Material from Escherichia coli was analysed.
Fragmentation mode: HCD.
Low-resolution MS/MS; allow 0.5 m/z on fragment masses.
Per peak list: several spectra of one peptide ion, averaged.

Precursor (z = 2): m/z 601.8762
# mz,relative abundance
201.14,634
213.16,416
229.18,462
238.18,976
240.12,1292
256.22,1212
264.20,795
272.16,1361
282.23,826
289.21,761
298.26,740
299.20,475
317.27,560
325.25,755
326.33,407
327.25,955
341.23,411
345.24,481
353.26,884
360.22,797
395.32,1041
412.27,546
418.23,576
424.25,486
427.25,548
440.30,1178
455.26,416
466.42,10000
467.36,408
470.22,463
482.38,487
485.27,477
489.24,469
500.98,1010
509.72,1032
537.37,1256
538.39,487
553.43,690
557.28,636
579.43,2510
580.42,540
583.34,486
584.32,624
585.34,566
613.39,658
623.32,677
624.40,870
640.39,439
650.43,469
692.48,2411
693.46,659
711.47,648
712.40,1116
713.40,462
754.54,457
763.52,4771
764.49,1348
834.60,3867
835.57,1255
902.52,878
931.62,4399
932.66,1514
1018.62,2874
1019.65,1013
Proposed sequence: ALSPAAILAL[Label:13C(6)]EK
Estimated probability: 0.99
PTMs: a heavy SILAC label on L10
Elemental formula: C49[13C]6H97N13O16
Explained intensity: 60%
Bond coverage: 8 of 11
From protein: Probable zinc protease PqqL (pqqL, P31828)
Location: 471-482
Organism: Escherichia coli
Stretches of unproven order: A1-L2, L10-K12
Interpreted peaks:
  272.16 b3
  341.23 a4
  395.32 y3
  412.27 a5
  440.30 b5
  466.42 y4
  467.36 y4 isotope
  500.98 y10-H2O++
  579.43 y5
  580.42 y5 isotope
  624.40 b7
  692.48 y6
  693.46 y6 isotope
  763.52 y7
  764.49 y7 isotope
  834.60 y8
  835.57 y8 isotope
  931.62 y9
  932.66 y9 isotope
  1018.62 y10
  1019.65 y10 isotope